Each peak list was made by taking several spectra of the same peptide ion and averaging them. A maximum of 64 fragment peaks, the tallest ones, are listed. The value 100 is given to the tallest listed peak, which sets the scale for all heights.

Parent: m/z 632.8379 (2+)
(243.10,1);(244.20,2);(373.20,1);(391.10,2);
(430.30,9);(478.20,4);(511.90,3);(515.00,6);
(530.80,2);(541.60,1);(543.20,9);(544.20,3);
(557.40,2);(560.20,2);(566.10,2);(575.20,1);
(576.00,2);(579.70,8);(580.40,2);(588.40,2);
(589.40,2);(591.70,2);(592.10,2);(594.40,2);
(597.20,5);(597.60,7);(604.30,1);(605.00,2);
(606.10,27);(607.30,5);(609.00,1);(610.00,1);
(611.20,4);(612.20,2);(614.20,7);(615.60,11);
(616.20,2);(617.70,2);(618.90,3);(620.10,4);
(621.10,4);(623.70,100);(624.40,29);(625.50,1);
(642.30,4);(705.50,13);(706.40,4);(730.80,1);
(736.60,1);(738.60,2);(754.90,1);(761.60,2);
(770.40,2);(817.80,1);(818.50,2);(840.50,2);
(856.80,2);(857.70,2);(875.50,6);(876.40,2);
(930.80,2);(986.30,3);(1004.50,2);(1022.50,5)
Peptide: QNFGLVQSFPK - 0.99
Molecular formula: C59H89N15O16 | Bonds covered: 8 of 10 | Residues whose order the peaks leave open: Q1-N2, P10-K11
Assignments:
(243.10,1) = none;(244.20,2) = y2;(373.20,1) = none;(391.10,2) = y3;
(430.30,9) = b4-NH3;(478.20,4) = y4;(511.90,3) = y9^2+;(515.00,6) = none;
(530.80,2) = none;(541.60,1) = none;(543.20,9) = b5-NH3;(544.20,3) = b5-NH3 M+1;
(557.40,2) = none;(560.20,2) = none;(566.10,2) = none;(575.20,1) = none;
(576.00,2) = none;(579.70,8) = none;(580.40,2) = none;(588.40,2) = none;
(589.40,2) = none;(591.70,2) = none;(592.10,2) = none;(594.40,2) = none;
(597.20,5) = none;(597.60,7) = none;(604.30,1) = none;(605.00,2) = none;
(606.10,27) = y5;(607.30,5) = none;(609.00,1) = none;(610.00,1) = none;
(611.20,4) = none;(612.20,2) = none;(614.20,7) = none;(615.60,11) = none;
(616.20,2) = none;(617.70,2) = none;(618.90,3) = none;(620.10,4) = none;
(621.10,4) = none;(623.70,100) = p-H2O^2+;(624.40,29) = none;(625.50,1) = none;
(642.30,4) = b6-NH3;(705.50,13) = y6;(706.40,4) = y6 M+1;(730.80,1) = none;
(736.60,1) = none;(738.60,2) = none;(754.90,1) = none;(761.60,2) = none;
(770.40,2) = none;(817.80,1) = none;(818.50,2) = y7;(840.50,2) = none;
(856.80,2) = none;(857.70,2) = none;(875.50,6) = y8;(876.40,2) = y8 M+1;
(930.80,2) = none;(986.30,3) = none;(1004.50,2) = none;(1022.50,5) = y9

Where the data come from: Sample: Schizosaccharomyces pombe. Ions fragmented via CID. Fragment masses are of low resolution, good to about 0.5 m/z.